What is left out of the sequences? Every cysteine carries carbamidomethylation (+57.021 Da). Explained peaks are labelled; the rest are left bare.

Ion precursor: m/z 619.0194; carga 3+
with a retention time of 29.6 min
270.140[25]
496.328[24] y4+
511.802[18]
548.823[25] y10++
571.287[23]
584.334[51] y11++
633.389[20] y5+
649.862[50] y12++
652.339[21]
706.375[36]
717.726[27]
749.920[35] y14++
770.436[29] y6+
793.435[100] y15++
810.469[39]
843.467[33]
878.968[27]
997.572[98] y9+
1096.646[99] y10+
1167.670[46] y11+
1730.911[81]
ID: VAVSSLMAVGAVHHHLVK (almost certain)
Modified residues: none
Formula: C83H139N25O21S
Precursor mass error: +3.5 ppm
Cleavages seen: 9 of 17
Order taken from the database: V1-V3, S5-L6, G10-V12, H15-K18

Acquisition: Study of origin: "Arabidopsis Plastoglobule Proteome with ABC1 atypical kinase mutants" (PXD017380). Species of origin: Arabidopsis thaliana. Thylakoids pelleted from leaf homogenate; plastoglobules released by sonication and floated on sucrose, lyophilized; SDS-PAGE, lanes cut into 7 or 9 slices, in-gel trypsin digestion; label-free nano-LC-MS/MS on Q Exactive. Conditions of this sample: strain: Col-0; time: 2.5 weeks growth; medium: soil, 16 hour photoperiod. Proteolytic enzyme: trypsin. Tandem mass spectra were obtained on Q Exactive.